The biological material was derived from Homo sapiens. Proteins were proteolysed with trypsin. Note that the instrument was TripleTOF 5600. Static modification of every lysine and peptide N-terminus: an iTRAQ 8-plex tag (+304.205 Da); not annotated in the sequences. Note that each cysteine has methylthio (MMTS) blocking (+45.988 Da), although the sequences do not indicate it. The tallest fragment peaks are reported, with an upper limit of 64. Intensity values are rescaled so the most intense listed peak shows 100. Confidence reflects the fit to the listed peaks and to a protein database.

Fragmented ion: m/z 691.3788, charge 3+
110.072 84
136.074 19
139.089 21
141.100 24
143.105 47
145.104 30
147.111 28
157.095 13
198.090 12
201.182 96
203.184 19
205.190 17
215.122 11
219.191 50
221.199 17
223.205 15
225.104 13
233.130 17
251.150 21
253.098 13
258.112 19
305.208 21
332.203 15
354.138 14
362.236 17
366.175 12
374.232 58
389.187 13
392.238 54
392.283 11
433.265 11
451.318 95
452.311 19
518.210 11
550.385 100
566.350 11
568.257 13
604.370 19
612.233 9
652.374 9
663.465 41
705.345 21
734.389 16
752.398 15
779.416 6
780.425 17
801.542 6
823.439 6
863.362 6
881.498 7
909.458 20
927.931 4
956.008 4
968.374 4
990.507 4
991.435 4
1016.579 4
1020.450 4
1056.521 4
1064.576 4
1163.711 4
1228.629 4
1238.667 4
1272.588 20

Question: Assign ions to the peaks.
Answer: 110.07 imm H, 136.07 imm Y, 354.14 int TDH, 366.18 int DHL, 392.24 b1, 451.32 y1, 550.39 y2, 663.47 y3, 705.35 b9^2, 780.43 b4, 909.46 b5, 1056.52 b6, 1272.59 b8

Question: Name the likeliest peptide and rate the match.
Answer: SPYQEFTDHLVK
Est. probability: 99%
Lower-ranked matches: none